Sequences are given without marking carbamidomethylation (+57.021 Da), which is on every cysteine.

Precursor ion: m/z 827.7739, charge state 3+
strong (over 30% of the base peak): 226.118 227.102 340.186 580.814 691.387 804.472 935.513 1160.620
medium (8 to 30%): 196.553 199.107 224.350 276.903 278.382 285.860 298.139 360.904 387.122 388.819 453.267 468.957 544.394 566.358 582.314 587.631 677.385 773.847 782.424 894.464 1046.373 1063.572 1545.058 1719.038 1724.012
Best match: ELPELILDTPEAPQMLGQFIAR
Chance of being right: 0.90
Mods: none
Formula: C112H181N27O34S
Error: +0.6 ppm
Intensity explained: 70%
From protein: Programmed cell death protein 4 (pdcd4a, A0A671X7B3)
Order not shown by the fragments: E1-P3, E4-L5, I6-A12, G17-R22
Labelled peaks: 691.387 -> y6; 804.472 -> y7; 935.513 -> y8; 1063.572 -> y9; 1160.620 -> y10; 580.814 -> y10^2; 340.186 -> b3; 582.314 -> b5; 677.385 -> b6-18; 199.107 -> int. TP; 226.118 -> int. PQ; 227.102 -> int. PE; 298.139 -> int. PEA; 453.267 -> int. LPEL; 566.358 -> int. PELIL

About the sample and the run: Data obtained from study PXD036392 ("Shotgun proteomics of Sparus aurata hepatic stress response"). Taxonomy: Sparus aurata. Enzyme: trypsin. The instrument was Q Exactive.